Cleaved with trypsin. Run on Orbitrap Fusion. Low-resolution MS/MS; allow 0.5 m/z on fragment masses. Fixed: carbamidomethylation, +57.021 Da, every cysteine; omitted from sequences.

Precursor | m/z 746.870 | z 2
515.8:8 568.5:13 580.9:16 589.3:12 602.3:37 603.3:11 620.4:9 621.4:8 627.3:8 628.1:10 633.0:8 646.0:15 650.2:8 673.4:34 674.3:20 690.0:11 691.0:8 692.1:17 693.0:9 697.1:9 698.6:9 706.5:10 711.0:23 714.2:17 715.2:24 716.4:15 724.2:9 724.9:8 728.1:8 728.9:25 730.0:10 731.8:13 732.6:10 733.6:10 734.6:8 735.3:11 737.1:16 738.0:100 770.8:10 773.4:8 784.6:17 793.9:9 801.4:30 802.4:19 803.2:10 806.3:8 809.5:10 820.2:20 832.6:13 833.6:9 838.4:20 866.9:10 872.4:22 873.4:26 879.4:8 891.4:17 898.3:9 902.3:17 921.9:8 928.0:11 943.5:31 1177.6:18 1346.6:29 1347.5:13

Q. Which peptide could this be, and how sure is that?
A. DSLSM[+15.9949]AAQAGGELVK
Confidence: confident
Alternatives: -

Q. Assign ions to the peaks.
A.
- y6, 602.3
- y7, 673.4
- y8, 801.4
- y9, 872.4
- y10, 943.5
- y12, 1177.6
- y12²⁺, 589.3
- y13²⁺, 646.0
- b9, 891.4
- b14, 1346.6
- b9-H2O, 873.4
- prec-H2O²⁺, 738.0
- y7 iso1, 674.3
- y8 iso1, 802.4
- b14 iso1, 1347.5